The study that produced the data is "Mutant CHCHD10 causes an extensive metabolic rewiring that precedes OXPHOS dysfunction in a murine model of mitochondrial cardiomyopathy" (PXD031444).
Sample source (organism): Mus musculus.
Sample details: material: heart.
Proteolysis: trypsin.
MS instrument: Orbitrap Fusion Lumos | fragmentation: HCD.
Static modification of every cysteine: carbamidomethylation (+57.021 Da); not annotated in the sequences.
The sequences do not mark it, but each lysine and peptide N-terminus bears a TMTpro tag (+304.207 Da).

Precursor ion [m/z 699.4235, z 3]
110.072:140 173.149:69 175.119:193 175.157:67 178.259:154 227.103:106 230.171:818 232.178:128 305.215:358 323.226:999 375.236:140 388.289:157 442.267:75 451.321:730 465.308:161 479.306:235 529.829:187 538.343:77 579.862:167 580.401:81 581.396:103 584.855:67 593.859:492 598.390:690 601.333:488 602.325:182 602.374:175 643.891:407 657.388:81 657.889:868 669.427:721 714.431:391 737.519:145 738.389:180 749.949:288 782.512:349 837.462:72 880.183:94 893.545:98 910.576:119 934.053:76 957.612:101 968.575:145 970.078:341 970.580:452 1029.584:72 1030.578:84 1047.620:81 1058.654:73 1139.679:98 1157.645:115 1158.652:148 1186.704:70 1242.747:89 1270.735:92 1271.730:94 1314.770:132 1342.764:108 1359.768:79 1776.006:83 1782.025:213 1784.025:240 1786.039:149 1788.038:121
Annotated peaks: 657.889 -> b(6)^2+ | 451.321 -> y(1) | 669.427 -> y(3) | 598.390 -> y(2) | 593.859 -> b(5)^2+ | 714.431 -> b(7)^2+ | 305.215 -> intact tag | 782.512 -> y(4) | 749.949 -> b(8)^2+ | 479.306 -> b(3)^2+ | 529.829 -> b(4)^2+ | 737.519 -> b(1) | 1314.770 -> b(6) | 910.576 -> y(5) | 957.612 -> b(3) | 893.545 -> y(5)-NH3 | 1139.679 -> y(7) | 1359.768 -> y(9) | 1058.654 -> b(4) | 1186.704 -> b(5) | 584.855 -> b(5)-H2O^2+
Shortlist:
* KGYTQQLAFK (90%)
Monoisotopic mass: 2095.2611 Da; Mass error: -5.9 ppm; Cleavages seen: 8 of 9; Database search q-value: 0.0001; From protein: Complement C3 (C3, P01027); Residues: 1051-1060; Taxon: Mus musculus; Order not shown by the fragments: G2-Y3